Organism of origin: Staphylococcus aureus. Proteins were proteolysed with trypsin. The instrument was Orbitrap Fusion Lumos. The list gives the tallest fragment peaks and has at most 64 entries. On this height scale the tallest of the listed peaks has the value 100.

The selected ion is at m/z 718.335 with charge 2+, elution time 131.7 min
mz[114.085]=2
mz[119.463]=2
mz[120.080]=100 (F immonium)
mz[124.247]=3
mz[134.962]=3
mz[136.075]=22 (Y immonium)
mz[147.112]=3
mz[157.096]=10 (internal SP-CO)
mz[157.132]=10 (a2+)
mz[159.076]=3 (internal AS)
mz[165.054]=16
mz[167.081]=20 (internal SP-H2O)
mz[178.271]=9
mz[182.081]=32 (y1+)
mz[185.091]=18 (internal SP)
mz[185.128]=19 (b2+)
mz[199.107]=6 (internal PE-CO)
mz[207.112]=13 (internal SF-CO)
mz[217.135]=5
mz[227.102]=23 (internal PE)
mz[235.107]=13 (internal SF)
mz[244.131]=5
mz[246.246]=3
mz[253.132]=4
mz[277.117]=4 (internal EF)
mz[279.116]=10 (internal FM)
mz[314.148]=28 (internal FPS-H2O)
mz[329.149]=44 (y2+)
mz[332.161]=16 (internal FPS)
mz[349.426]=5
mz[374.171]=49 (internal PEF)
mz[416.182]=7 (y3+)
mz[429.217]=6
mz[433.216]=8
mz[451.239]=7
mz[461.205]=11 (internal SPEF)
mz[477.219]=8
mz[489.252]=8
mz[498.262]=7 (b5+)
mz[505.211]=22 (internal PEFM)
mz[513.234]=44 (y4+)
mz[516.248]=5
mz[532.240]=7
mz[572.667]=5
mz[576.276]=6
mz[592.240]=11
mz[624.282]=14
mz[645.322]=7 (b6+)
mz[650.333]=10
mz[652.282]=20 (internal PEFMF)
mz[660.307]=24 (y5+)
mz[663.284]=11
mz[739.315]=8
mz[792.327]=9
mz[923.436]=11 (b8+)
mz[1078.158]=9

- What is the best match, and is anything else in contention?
  IASPEFMFPSFY (99%)

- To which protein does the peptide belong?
  Amidophosphoribosyltransferase (purF, P65831), residues 384 to 395.

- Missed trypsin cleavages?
  None were missed.